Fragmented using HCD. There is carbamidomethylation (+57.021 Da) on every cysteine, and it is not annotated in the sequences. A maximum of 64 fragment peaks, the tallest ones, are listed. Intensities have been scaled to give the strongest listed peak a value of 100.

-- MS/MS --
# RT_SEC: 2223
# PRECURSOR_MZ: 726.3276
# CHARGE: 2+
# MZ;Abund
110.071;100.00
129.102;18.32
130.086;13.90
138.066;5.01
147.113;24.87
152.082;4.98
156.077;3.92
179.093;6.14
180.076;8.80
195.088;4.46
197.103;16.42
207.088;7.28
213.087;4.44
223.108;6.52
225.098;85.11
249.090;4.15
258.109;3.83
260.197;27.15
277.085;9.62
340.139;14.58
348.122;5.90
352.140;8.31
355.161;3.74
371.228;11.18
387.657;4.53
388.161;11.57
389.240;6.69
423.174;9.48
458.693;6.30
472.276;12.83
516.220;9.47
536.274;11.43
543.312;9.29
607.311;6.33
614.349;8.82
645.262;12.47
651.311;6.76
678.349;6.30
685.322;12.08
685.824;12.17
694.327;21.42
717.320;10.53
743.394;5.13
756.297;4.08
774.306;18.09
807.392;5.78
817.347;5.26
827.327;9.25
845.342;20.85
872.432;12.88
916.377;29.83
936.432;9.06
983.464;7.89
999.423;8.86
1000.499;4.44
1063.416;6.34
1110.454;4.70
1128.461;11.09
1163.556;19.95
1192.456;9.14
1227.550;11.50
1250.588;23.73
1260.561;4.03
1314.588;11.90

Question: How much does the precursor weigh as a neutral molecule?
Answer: 1450.641 Da, calculated as (m/z − 1.00728) × 2.

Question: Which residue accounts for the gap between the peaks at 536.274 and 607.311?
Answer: Observed difference: 71.037. Matching residue: alanine (A). Residue mass: 71.037.

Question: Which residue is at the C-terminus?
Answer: Lysine, K.

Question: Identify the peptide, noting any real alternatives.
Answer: HSYQEEAAM(ox)ELK 99%

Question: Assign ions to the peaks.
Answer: 147.113 y1 +K; 260.197 y2 +L; 389.240 y3 +E; 536.274 y4 +M(ox); 607.311 y5 +A; 678.349 y6 +A; 807.392 y7 +E; 936.432 y8 +E; 1227.550 y10 +YQ; 1314.588 y11 +S; 225.098 b2 +HS; 388.161 b3 +Y; 516.220 b4 +Q; 645.262 b5 +E; 774.306 b6 +E; 387.657 b6++; 845.342 b7 +A; 423.174 b7++; 916.377 b8 +A; 458.693 b8++; 1063.416 b9 +M(ox); 1192.456 b10 +E; 129.102 y1-H2O; 130.086 y1-NH3; 371.228 y3-H2O; 472.276 y4-CH4SO; 543.312 y5-CH4SO; 614.349 y6-CH4SO; 743.394 y7-CH4SO; 872.432 y8-CH4SO; 1000.499 y9-CH4SO; 1163.556 y10-CH4SO; 1250.588 y11-CH4SO; 207.088 b2-H2O; 756.297 b6-H2O; 827.327 b7-H2O; 1128.461 b10-CH4SO; 197.103 a2; 817.347 a7; 694.327 parent-CH4SO++; 717.320 parent-H2O++; 249.090 int M(ox)E-CO; 258.109 int QE; 277.085 int M(ox)E; 348.122 int AM(ox)E; 110.071 Imm-H

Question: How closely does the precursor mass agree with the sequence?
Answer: theoretical_mz=726.3272; error=+0.6 ppm.